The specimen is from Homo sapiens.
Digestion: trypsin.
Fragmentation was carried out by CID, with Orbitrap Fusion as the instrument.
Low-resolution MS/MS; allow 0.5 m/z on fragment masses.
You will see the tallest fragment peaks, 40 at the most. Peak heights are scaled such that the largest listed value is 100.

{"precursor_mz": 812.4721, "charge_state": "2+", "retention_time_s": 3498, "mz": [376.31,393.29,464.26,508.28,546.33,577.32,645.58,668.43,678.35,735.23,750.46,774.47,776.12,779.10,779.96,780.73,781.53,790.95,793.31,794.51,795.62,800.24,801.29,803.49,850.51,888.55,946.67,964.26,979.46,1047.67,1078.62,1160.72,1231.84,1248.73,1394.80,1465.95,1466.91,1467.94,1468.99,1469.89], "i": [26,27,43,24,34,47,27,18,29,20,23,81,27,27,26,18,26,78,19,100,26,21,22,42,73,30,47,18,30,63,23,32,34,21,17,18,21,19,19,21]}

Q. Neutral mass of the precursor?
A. In daltons, 1622.930, from (m/z − 1.00728) × 2.

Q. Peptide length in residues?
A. The peptide has 10 residues.

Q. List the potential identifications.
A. [TMT6plex]-YALTGDEVK[Acetyl]K[TMT6plex]
Est. probability: 0.99

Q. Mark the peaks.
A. y1 (376.31), b1 (393.29), b2 (464.26), y2 (546.33), b3 (577.32), y3 (645.58), b4 (678.35), b5 (735.23), y4 (774.47), precursor-H2O 2+ (803.49), b6 (850.51), y6 (946.67), b7 (979.46), y7 (1047.67), b8 (1078.62), y8 (1160.72), y9 (1231.84), b9 (1248.73)

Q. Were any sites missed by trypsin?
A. It has none.

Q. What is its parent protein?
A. Small ribosomal subunit protein eS4, X isoform (RPS4X, P62701), residues 54 to 63; the same sequence is also encoded elsewhere (other genes: 2).

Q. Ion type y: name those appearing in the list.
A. y1, y2, y3, y4, y6, y7, y8 and y9.

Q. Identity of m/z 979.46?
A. The ion observed at m/z 979.46 is b7. It represents the first 7 residues (YALTGDE), charge 1+.